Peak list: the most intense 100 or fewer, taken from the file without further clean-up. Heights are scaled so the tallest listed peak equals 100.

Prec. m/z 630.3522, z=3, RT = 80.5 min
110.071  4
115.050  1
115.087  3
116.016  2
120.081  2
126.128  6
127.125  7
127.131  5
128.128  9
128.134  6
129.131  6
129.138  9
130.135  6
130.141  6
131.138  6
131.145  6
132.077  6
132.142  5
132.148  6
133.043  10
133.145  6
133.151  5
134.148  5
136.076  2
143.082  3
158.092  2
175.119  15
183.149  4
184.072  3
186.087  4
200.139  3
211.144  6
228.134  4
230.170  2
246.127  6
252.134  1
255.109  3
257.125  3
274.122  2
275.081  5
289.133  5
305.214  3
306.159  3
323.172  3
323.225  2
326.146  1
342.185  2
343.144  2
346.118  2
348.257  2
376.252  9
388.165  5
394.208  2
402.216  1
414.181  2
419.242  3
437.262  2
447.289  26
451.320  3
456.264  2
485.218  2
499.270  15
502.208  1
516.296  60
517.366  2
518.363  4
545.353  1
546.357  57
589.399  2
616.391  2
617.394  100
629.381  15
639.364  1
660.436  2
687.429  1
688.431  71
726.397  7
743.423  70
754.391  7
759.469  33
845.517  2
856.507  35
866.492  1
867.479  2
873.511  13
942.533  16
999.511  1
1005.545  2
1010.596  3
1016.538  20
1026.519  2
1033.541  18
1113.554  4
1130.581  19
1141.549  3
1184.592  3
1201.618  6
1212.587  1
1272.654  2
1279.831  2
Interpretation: [TMTpro]-AAVAAANC[Carbamidomethyl]INIPLMR, firm, 99%
Theoretical neutral mass: 1888.0347 Da | Error: +0.0 ppm | Share of listed intensity explained: 88% | Bonds covered: 13 of 14 | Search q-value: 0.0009 | Observed mass: 1888.035 Da | Termini: one end was not made by the enzyme | Stretches of unproven order: N10-I11
Matched peaks:
mz,ion
115.087,int AA-CO
126.128,reporter ion
127.125,reporter ion
127.131,reporter ion
128.128,reporter ion
128.134,reporter ion
129.131,reporter ion
129.138,reporter ion
130.135,reporter ion
130.141,reporter ion
131.138,reporter ion
131.145,reporter ion
132.142,reporter ion
132.148,reporter ion
133.043,Imm-C(cam)
133.145,reporter ion
133.151,reporter ion
134.148,reporter ion
143.082,int AA
158.092,y1-NH3
175.119,y1
183.149,int IP-CO
186.087,int AN
200.139,int IN-CO
211.144,int IP
228.134,int IN
246.127,int C[Carbamidomethyl]I-CO
257.125,int AAN
274.122,int C[Carbamidomethyl]I
275.081,int NC[Carbamidomethyl]
289.133,y2-NH3
305.214,whole tag
306.159,y2
342.185,int PLM
346.118,int ANC[Carbamidomethyl]
348.257,a1
376.252,b1
388.165,int NC[Carbamidomethyl]I
402.216,y3-NH3
419.242,y3
447.289,b2
499.270,y4-NH3
502.208,int NC[Carbamidomethyl]IN
516.296,y4
518.363,a3
546.357,b3
589.399,a4
617.394,b4
660.436,a5
688.431,b5
726.397,y6-NH3
743.423,y6
759.469,b6
845.517,a7
856.507,y7
873.511,b7
999.511,y8-NH3
1005.545,a8
1016.538,y8
1033.541,b8
1113.554,y9-NH3
1130.581,y9
1184.592,y10-NH3
1201.618,y10
1272.654,y11

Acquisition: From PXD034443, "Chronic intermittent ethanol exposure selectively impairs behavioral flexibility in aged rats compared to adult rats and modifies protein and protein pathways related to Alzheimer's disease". Sample from Rattus norvegicus. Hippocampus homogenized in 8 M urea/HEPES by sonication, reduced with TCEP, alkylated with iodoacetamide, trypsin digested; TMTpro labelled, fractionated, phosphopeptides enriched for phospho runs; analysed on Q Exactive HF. Recorded for this sample: material: hippocampus; time: young adult (8 weeks old at start); tmt mix: ethanol gavage and water gavage rats; fraction: 15. Proteins were proteolysed with trypsin. The mass spectrometer was Q Exactive HF.